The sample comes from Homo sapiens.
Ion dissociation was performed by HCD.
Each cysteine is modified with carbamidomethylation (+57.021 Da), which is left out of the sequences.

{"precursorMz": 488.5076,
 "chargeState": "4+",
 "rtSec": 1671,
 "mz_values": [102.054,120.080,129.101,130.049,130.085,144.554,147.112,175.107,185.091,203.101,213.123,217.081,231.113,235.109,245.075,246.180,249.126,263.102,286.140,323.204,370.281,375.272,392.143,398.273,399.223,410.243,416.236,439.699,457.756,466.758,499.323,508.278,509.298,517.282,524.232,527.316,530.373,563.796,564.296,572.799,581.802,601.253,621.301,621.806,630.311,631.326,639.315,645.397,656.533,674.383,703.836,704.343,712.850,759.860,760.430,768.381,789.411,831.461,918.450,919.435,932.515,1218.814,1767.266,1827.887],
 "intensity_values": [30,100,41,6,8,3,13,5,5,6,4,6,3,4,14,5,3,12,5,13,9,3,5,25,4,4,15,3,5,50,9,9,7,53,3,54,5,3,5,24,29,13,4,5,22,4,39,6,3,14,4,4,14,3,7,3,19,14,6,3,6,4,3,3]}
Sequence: KLGVEFDETTADDRKVK, 0.99
Modifications: none
Calculated monoisotopic mass: 1950.0058 Da
Share of listed intensity explained: 87%
Cleavages seen: 12 of 16
Protein match: Fatty acid-binding protein, heart (FABP3, P05413)
Protein positions: 66-82
Precursor neutral mass: 1950.001 Da
Order not shown by the fragments: K1-V4, R14-K15
Explained peaks: 102.054 = imm(E), 120.080 = imm(F), 129.101 = y_1-H2O, 130.085 = y_1-NH3, 147.112 = y_1, 175.107 = TT-CO internal, 185.091 = TT-H2O internal, 203.101 = TT internal, 217.081 = DE-CO internal, 245.075 = DE internal, 246.180 = y_2, 263.102 = FD internal, 286.140 = GVE internal, 323.204 = y_5^2+, 370.281 = a_4, 392.143 = EFD internal, 398.273 = b_4, 399.223 = LGVE internal, 416.236 = y_7^2+, 457.756 = y_8-H2O^2+, 466.758 = y_8^2+, 499.323 = a_5, 508.278 = y_9-H2O^2+, 517.282 = y_9^2+, 527.316 = b_5, 530.373 = y_4, 572.799 = y_10-H2O^2+, 581.802 = y_10^2+, 630.311 = y_11-H2O^2+, 639.315 = y_11^2+, 645.397 = y_5, 674.383 = b_6, 704.343 = y_12-NH3^2+, 712.850 = y_12^2+, 760.430 = y_6, 789.411 = b_7, 831.461 = y_7, 918.450 = b_8, 932.515 = y_8